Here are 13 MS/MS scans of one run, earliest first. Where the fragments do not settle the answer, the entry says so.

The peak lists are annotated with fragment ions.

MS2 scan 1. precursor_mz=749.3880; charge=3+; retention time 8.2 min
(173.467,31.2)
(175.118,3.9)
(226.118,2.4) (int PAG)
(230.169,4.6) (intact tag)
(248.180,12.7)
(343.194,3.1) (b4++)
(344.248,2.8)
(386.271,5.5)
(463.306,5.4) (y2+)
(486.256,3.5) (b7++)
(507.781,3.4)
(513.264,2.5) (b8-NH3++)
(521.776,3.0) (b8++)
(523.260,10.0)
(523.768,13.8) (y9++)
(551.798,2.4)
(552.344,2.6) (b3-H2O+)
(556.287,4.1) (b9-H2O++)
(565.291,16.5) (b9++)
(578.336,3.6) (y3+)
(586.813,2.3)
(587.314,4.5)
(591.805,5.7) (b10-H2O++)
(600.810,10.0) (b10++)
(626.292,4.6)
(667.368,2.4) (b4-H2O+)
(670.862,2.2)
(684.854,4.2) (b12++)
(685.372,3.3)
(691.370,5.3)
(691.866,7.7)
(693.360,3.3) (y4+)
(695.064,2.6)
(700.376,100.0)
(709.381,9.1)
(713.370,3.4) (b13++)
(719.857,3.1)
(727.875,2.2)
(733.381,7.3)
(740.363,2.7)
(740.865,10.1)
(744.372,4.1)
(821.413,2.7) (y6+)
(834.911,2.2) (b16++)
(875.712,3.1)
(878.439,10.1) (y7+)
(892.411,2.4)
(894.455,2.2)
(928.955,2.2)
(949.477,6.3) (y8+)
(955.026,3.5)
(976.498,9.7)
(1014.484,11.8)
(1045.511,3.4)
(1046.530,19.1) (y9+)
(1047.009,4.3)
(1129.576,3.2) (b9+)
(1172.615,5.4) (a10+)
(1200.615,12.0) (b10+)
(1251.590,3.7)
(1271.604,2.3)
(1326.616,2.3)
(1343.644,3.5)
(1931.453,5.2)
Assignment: [+229.1629]-SRPDTANASAPAGAGDDSK[+229.1629]
Confidence in the match: very likely
Formula: C86[13C]8H154N26[15N]2O35
From protein: Uncharacterized protein (CTHT_0043980, G0S8Z4)
Protein positions: 616-634

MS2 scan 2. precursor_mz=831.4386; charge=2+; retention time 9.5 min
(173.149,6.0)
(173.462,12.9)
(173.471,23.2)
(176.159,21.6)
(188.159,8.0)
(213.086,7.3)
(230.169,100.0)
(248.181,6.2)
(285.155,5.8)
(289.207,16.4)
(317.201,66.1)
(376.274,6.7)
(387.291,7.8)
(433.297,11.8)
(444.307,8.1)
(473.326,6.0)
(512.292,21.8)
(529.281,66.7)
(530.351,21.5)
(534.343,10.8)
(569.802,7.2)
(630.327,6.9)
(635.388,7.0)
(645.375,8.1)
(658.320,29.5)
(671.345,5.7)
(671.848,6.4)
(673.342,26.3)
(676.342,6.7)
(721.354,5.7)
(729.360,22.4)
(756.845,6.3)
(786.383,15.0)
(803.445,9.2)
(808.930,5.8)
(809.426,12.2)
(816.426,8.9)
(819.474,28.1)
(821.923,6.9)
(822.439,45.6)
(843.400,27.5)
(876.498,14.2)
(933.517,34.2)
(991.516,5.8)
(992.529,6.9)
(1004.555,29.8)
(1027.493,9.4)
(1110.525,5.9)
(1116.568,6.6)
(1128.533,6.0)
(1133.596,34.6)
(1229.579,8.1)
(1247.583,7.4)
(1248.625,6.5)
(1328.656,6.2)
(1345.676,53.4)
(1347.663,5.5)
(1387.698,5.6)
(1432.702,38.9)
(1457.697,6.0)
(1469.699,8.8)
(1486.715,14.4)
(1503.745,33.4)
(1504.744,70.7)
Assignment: unassigned

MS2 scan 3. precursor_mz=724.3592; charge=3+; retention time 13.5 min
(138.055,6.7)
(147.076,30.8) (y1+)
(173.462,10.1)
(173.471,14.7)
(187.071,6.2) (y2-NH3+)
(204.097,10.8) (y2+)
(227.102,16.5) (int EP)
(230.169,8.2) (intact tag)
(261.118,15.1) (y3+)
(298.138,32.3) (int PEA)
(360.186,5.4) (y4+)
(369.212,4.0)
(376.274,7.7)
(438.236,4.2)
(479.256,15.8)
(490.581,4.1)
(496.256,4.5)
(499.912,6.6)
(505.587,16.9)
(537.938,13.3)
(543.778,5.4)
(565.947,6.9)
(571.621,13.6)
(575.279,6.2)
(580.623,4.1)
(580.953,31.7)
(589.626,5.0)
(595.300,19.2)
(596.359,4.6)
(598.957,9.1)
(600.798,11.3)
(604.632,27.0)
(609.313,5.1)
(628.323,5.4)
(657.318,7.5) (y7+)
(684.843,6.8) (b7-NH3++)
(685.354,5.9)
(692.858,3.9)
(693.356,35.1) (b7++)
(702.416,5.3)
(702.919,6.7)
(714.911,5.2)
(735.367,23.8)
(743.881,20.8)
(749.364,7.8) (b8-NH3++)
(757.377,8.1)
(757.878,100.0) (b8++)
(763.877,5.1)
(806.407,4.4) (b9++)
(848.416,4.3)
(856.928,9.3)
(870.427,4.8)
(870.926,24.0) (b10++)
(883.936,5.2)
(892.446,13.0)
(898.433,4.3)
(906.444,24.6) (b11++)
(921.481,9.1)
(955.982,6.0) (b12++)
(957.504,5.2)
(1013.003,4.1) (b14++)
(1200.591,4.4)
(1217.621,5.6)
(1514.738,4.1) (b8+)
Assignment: [+229.1629]-YGYD[+57.0215]ENK[+229.1629]EPEAVGGQ
Confidence in the match: toss-up
Alternatives: [+229.1629]-YGYDE[+57.0215]NK[+229.1629]EPEAVGGQ (long shot)
The peaks do not settle the modification site.

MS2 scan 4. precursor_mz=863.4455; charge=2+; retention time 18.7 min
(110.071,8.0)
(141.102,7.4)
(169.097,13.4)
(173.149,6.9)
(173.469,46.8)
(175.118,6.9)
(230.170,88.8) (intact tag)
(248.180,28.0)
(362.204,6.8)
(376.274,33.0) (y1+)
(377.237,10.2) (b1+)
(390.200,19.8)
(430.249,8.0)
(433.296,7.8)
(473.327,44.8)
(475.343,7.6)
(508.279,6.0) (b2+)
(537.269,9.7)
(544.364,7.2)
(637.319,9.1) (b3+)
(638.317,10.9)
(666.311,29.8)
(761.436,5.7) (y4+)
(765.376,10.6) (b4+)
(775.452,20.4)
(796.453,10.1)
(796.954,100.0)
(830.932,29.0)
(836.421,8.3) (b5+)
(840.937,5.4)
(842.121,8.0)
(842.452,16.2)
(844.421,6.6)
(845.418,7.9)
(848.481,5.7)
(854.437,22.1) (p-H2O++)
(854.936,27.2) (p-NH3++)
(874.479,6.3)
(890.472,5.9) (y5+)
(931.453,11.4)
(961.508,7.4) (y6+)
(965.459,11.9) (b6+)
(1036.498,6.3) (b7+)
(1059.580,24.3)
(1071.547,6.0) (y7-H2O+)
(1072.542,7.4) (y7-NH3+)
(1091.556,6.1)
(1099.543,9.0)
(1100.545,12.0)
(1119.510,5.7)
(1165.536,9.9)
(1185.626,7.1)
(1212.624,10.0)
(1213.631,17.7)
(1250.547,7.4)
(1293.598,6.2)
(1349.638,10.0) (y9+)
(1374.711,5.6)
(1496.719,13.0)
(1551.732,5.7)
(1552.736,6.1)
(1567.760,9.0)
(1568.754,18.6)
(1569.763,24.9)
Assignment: [+229.1629]-FMEQAEAE[+57.0215]QK[+229.1629]
Confidence in the match: toss-up

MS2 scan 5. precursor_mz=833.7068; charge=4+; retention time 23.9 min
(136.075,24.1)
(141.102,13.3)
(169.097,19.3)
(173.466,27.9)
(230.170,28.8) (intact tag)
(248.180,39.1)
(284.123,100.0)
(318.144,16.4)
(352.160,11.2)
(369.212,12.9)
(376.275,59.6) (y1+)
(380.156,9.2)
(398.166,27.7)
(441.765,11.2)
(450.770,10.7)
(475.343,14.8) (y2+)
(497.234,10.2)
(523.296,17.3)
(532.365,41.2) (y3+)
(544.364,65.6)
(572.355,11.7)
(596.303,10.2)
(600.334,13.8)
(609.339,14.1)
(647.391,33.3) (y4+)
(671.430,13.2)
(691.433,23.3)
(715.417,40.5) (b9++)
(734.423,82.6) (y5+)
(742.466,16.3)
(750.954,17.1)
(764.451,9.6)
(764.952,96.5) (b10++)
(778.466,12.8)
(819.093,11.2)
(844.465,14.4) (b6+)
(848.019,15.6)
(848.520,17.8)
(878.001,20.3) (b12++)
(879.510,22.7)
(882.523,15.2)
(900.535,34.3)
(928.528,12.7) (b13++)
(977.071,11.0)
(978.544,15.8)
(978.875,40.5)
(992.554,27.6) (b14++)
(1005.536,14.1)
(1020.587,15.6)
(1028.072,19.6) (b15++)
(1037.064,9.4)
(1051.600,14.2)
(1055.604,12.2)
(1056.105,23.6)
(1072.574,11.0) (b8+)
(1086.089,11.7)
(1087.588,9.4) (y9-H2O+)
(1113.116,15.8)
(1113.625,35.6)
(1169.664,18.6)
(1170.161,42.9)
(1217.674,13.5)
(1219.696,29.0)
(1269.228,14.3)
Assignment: [+229.1629]-GLEVTDLDK[+229.1629]VPETQANGTNGVSN[+0.9840]GVK[+229.1629] as its M+1 isotope
Confidence in the match: very likely
Formula: C134[13C]12H243N34[15N]3O50
From protein: Methylenetetrahydrofolate reductase-like protein (CTHT_0033700, G0S5U9)
Protein positions: 583-608

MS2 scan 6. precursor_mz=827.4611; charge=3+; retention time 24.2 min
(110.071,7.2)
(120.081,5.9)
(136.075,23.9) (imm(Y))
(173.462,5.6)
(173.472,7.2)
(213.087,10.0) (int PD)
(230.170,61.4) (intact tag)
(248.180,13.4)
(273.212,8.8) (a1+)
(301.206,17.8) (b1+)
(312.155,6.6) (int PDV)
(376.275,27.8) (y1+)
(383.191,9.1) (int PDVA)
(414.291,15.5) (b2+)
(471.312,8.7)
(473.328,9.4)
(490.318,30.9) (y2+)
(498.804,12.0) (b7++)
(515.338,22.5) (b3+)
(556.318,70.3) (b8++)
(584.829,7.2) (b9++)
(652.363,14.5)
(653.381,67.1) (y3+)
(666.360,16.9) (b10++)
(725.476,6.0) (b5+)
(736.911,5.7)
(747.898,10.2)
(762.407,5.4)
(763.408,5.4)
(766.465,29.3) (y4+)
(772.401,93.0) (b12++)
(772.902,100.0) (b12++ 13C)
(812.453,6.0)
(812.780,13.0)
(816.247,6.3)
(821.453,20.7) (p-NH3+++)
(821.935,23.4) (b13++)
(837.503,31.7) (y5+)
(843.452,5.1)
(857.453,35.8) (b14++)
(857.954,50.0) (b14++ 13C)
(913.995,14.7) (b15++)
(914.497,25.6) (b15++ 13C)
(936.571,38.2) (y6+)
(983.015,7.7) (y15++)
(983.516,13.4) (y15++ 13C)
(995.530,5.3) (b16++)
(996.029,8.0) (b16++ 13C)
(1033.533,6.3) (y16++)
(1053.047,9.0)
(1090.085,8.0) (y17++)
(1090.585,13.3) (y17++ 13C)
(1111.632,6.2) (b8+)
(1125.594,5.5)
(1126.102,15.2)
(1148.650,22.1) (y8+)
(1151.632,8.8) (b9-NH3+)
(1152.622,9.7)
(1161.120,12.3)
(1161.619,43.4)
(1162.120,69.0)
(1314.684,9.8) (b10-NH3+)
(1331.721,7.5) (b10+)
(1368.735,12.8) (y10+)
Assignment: [+229.1629]-ALTPIRDDGYPDVAIYNK[+229.1629] as its M+1 isotope
Confidence in the match: near certain
Formula: C107[13C]8H181N25[15N]2O33
From protein: Sugar phosphate phosphatase (CTHT_0068600, G0SH40)
Protein positions: 74-91

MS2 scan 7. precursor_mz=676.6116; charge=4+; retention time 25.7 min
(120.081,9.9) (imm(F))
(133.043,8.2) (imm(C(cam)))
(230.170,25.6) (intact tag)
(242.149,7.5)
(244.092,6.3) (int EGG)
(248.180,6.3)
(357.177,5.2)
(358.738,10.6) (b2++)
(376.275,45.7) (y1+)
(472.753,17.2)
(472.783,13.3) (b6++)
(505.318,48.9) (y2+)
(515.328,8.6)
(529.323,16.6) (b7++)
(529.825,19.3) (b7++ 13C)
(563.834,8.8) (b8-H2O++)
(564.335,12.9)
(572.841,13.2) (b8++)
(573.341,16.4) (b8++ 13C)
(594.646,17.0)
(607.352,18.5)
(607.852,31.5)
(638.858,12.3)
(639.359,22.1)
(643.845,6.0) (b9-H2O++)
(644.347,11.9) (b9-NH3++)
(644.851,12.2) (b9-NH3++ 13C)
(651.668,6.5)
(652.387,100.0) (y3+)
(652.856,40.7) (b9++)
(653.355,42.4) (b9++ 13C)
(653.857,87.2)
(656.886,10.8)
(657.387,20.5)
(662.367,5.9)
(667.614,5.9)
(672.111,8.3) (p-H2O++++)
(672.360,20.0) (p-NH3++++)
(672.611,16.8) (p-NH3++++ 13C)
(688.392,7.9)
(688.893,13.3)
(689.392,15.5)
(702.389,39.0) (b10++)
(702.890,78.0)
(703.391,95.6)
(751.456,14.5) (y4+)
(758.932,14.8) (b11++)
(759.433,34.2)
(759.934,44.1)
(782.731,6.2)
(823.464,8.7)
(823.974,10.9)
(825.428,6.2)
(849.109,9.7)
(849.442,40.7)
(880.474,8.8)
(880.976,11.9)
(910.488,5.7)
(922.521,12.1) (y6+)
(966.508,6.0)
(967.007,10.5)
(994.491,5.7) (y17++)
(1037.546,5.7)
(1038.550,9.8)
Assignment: [+229.1629]-K[+229.1629]EGGGGISC[+57.0215]VLQDGNVFEK[+229.1629] with a sodium ion in place of a proton (+21.982 Da) (unlocalised)
Confidence in the match: very likely
From protein: coproporphyrinogen oxidase (CTHT_0005000, G0RY10)
Protein positions: 59-77

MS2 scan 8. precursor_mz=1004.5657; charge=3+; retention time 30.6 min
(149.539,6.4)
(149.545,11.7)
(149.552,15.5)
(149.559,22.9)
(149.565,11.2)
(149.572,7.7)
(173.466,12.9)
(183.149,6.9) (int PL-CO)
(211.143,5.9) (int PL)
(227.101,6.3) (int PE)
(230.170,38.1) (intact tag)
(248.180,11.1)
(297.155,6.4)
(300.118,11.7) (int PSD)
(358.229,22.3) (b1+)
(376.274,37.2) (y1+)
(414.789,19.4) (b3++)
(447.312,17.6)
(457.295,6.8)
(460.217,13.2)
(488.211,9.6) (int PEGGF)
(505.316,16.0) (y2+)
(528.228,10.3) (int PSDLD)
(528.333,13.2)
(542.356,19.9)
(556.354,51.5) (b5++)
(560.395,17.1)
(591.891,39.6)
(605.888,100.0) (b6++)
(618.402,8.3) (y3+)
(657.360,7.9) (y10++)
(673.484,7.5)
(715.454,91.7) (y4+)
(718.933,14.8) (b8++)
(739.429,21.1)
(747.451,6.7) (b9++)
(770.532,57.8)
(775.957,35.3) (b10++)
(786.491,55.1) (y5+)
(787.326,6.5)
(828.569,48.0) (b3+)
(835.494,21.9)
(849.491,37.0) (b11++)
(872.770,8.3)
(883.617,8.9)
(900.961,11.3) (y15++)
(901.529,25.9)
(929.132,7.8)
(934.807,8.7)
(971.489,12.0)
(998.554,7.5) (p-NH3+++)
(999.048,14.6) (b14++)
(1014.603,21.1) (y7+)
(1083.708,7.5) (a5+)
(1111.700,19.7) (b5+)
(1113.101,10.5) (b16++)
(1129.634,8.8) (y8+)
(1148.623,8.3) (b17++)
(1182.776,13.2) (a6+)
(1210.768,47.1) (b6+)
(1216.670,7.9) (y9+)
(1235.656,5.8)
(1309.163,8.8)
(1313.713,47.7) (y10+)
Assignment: [+229.1629]-QLK[+229.1629]PWVPEGGFPSDLDAPLEK[+229.1629] as its M+1 isotope
Confidence in the match: near certain
Formula: C132[13C]12H223N28[15N]3O38
From protein: LsmAD domain-containing protein (CTHT_0015730, G0S224)
Protein positions: 190-210

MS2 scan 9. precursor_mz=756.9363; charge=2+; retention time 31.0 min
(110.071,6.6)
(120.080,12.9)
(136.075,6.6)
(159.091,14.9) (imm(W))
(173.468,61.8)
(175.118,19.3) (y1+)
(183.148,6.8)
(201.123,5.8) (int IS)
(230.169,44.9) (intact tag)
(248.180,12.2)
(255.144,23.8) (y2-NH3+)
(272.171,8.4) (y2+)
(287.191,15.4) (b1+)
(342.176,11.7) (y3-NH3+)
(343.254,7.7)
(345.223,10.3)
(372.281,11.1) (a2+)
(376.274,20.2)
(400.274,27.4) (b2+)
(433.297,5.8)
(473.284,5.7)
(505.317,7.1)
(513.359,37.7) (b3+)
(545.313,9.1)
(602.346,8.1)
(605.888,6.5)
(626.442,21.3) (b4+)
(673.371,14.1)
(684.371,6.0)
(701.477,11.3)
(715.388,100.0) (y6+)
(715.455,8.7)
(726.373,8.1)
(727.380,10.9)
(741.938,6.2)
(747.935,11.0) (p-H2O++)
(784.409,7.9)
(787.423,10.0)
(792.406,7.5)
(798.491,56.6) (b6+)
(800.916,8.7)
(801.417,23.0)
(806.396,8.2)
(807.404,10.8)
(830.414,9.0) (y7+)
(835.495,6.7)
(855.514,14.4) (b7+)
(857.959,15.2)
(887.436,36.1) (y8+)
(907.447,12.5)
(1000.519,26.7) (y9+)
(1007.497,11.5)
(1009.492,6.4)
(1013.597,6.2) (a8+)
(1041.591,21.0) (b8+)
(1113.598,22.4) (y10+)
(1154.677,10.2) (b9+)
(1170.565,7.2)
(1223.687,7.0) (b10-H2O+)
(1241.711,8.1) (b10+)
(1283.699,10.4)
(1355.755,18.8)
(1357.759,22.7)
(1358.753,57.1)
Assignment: [+229.1629]-GLLIGN[+0.9840]GWISPR
Confidence in the match: near certain
Formula: C67[13C]4H114N17[15N]O18
From protein: Carboxypeptidase (CTHT_0063260, G0SEC5)
Protein positions: 218-229

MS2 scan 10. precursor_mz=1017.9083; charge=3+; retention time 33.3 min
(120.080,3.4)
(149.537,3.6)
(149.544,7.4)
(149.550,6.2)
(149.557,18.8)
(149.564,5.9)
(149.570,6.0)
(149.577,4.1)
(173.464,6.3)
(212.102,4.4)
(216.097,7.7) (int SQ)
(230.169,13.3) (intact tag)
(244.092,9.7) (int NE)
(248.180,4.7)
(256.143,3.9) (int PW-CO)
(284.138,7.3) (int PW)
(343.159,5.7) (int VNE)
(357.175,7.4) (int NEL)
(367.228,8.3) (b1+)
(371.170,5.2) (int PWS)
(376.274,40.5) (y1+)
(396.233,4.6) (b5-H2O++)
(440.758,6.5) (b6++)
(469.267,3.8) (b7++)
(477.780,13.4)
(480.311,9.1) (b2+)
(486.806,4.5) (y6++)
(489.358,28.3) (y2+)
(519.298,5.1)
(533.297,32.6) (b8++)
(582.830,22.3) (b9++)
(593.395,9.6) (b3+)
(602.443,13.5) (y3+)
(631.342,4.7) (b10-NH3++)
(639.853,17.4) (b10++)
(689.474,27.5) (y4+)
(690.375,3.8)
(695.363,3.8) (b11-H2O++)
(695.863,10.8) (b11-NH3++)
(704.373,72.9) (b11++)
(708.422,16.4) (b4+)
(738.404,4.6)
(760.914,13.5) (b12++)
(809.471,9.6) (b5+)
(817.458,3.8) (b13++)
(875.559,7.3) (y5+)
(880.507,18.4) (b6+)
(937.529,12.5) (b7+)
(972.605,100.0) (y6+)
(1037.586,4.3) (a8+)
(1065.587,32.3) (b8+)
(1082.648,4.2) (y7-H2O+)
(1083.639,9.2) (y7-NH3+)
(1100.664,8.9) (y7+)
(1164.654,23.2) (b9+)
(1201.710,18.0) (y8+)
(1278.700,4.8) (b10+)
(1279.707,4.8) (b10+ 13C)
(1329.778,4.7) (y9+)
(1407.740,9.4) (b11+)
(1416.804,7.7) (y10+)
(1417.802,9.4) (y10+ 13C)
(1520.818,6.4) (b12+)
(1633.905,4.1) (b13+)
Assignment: [+229.1629]-HIIDTAGQVNELLSQTQPWSLIK[+229.1629] as its M+2 isotope
Confidence in the match: near certain
Formula: C132[13C]8H227N33[15N]2O40
From protein: Probable methionine--tRNA ligase, mitochondrial (CTHT_0061510, G0SFC0)
Protein positions: 424-446

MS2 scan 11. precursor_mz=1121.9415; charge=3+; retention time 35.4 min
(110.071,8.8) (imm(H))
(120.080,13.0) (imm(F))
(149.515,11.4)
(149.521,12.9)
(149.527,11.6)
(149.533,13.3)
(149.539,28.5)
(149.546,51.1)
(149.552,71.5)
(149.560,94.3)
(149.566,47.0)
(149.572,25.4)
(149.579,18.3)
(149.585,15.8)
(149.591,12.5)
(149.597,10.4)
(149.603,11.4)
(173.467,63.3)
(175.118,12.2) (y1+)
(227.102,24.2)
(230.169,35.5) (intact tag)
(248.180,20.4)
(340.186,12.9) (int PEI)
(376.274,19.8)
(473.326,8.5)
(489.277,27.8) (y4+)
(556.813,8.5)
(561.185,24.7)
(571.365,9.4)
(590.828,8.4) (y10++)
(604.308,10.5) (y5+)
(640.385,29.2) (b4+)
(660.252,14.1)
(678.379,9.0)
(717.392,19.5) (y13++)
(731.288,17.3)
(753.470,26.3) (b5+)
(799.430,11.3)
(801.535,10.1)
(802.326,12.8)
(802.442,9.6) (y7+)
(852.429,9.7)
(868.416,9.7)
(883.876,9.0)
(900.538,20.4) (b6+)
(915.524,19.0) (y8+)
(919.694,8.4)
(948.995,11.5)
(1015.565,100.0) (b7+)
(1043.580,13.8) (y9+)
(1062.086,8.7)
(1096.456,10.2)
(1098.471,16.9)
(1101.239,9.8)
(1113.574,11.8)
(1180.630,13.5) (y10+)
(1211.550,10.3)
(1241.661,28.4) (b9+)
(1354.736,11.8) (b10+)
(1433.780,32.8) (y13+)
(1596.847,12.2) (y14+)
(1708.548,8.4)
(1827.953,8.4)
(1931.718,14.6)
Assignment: [+229.1629]-APEILFDPEIIGLEYPGVHQIVVDSINR as its M+1 isotope
Confidence in the match: near certain
Formula: C152[13C]4H245N36[15N]O45
From protein: Centractin (CTHT_0062690, G0SE70)
Protein positions: 250-277

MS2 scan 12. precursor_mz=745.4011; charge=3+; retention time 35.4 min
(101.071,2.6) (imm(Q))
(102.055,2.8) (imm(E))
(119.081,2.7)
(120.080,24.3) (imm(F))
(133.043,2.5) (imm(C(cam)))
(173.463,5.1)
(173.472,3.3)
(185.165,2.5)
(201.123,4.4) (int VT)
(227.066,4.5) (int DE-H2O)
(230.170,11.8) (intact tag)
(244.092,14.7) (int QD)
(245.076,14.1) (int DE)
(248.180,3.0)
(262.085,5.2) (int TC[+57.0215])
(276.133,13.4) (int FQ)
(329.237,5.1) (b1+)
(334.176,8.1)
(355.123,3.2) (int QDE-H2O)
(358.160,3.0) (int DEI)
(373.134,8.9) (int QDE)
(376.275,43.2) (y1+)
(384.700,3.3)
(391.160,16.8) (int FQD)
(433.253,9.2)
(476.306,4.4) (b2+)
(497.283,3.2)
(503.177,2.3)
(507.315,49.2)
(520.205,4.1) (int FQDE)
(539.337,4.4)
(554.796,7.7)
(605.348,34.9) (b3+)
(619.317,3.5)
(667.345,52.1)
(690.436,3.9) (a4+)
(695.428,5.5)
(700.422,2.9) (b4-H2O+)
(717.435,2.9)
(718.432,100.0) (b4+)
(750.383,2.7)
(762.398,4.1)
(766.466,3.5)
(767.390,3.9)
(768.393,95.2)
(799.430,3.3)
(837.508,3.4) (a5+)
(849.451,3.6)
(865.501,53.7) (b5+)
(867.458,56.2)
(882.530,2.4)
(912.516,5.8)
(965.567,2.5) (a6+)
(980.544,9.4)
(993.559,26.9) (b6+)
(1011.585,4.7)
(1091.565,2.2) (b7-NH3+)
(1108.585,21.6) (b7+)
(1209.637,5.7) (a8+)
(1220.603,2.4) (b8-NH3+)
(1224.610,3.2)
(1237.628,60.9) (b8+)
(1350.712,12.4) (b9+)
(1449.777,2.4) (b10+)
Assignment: [+229.1629]-VFEIFQDEIVTC[+57.0215]M[+15.9949]K[+229.1629] as its M+1 isotope
Confidence in the match: very likely
Formula: C95[13C]8H163N19[15N]2O29S2
From protein: L-lactate dehydrogenase (cytochrome) (CTHT_0003700, G0RZP5)
Protein positions: 484-497

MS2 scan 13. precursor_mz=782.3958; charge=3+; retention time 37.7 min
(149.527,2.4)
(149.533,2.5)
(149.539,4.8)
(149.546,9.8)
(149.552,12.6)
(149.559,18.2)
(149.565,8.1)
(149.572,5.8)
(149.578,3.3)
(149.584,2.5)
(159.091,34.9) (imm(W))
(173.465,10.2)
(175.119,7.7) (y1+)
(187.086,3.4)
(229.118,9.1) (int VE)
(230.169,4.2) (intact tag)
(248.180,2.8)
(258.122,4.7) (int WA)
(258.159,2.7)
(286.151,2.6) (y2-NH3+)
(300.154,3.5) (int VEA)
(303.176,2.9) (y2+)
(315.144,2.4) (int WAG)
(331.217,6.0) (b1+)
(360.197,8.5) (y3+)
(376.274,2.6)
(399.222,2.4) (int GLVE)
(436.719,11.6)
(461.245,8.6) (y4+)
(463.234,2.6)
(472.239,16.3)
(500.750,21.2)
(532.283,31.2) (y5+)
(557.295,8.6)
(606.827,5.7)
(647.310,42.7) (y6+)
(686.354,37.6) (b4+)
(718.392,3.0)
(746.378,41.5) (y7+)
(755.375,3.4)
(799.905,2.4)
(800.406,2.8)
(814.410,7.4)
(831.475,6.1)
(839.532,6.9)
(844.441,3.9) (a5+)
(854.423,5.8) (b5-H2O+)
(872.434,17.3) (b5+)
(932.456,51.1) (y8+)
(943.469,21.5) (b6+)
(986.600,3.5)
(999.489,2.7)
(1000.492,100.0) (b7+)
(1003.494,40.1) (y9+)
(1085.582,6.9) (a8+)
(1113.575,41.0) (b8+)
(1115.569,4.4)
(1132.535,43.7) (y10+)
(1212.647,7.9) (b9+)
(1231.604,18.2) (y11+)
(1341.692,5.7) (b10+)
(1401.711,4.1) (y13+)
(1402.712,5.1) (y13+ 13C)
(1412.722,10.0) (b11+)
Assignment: [+229.1629]-TPEEWAGLVEAWVDATGQR as its M+1 isotope
Confidence in the match: near certain
Formula: C102[13C]4H159N26[15N]O33
From protein: ESCRT-II complex subunit VPS25 (CTHT_0043710, G0S8W9)
Protein positions: 171-189

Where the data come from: The sample originates from Thermochaetoides thermophila. Experimental condition: strain: CGMCC 3.17990; material: mycelium; medium: CCM medium; time: 3 days growth; temperature: 30, 50 and 55 °C mixed in one TMT set; fraction: 5. The digest was prepared with trypsin. Tandem mass spectra were obtained on Q Exactive Plus by means of HCD fragmentation.